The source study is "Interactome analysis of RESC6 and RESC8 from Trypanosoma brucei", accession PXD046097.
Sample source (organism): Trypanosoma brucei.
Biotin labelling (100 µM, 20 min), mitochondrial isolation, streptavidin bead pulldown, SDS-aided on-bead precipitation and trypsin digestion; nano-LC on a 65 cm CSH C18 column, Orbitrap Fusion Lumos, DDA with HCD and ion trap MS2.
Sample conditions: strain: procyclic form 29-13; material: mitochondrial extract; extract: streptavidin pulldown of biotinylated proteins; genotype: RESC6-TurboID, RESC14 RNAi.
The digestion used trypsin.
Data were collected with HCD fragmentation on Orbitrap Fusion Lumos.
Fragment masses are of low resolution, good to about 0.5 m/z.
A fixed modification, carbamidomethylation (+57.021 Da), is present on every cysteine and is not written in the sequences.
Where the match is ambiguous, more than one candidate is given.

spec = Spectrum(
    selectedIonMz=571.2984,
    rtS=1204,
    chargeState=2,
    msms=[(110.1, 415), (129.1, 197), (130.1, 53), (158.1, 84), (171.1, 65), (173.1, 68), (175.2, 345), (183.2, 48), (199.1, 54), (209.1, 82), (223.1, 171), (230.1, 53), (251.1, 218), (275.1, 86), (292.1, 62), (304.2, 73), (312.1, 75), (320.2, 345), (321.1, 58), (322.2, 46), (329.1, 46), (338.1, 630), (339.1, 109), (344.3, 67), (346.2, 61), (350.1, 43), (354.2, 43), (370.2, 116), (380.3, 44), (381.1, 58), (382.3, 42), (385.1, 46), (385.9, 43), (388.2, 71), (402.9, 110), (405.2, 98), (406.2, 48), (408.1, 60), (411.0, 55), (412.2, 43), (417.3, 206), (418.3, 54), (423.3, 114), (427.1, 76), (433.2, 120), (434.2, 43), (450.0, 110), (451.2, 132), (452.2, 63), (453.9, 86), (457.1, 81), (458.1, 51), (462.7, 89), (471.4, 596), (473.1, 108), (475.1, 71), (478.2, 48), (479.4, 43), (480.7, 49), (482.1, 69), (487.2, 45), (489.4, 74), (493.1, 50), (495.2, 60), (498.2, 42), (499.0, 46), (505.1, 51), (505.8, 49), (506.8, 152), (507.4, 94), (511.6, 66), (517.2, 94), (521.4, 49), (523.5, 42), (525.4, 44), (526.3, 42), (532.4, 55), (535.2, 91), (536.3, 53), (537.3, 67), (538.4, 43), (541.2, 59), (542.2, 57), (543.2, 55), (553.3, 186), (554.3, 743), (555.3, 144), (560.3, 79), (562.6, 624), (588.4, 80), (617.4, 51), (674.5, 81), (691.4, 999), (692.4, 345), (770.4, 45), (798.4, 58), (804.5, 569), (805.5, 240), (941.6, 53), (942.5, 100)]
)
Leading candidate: EAHLHHLER, 99%
Formula: C49H76N18O14
Bond coverage: 8 of 8
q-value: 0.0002
Protein: Mitochondrial 3' processome subunit 3 (MPSS3, A0A120KVW2)
Position in protein: 864-872
Taxon: Trypanosoma brucei
Neutral mass: 1140.582 Da
Residues whose order the peaks leave open: none
Identified fragments: y5 = 691.4, y4 = 554.3, b3 = 338.1, precursor-H2O^2 = 562.6, y7^2 = 471.4, y6 = 804.5, Imm-H = 110.1, y1 = 175.2, b3-H2O = 320.2, y5 iso1 = 692.4, y6 iso1 = 805.5, y3 = 417.3, y8^2 = 506.8, y4 iso1 = 555.3, b4 = 451.2, b4-H2O = 433.2, a4 = 423.3, y6^2 = 402.9, y1-NH3 = 158.1, y5-NH3 = 674.5, b5 = 588.4, a5 = 560.3, y2 = 304.2, a2 = 173.1, y4-NH3 = 537.3, y3 iso1 = 418.3, y7 = 941.6, b2-H2O = 183.2, b4-H2O iso1 = 434.2